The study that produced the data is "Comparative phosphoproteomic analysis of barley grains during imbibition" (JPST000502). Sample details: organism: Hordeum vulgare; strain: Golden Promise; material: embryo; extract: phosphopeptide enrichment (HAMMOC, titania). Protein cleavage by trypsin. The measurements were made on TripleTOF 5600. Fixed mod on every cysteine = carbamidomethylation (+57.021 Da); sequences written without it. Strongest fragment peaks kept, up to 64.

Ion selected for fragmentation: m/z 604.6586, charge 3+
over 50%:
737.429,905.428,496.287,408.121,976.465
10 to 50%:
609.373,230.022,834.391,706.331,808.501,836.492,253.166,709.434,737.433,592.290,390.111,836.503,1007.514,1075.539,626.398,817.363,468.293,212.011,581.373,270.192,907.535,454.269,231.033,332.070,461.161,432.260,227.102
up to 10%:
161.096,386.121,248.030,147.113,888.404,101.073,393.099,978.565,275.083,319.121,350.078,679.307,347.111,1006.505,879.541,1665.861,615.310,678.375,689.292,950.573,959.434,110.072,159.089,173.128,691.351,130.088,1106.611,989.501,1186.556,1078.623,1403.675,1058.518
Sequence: LRPEIQVAAQNCWVK 99%
Elemental formula: C80H130N24O22S
Theoretical neutral mass: 1810.9512 Da
Error: +1.5 ppm
Bonds covered: 11 of 14
Order not fixed by the main ion series: L1-R2, P3-E4, W13-V14
Fragment assignments: 147.11 [y1]; 432.26 [y3]; 592.29 [y4]; 706.33 [y5]; 834.39 [y6]; 905.43 [y7]; 976.47 [y8]; 1075.54 [y9]; 270.19 [b2]; 496.29 [b4]; 609.37 [b5]; 737.43 [b6]; 836.50 [b7]; 907.54 [b8]; 454.27 [b8^2]; 978.57 [b9]; 1665.86 [b14]; 130.09 [y1-NH3]; 817.36 [y6-NH3]; 888.40 [y7-NH3]; 959.43 [y8-NH3]; 1058.52 [y9-NH3]; 1186.56 [y10-NH3]; 253.17 [b2-NH3]; 468.29 [a4]; 581.37 [a5]; 709.43 [a6]; 808.50 [a7]; 879.54 [a8]; 950.57 [a9]; 227.10 [internal PE]; 461.16 [internal NCW]; 159.09 [immonium W]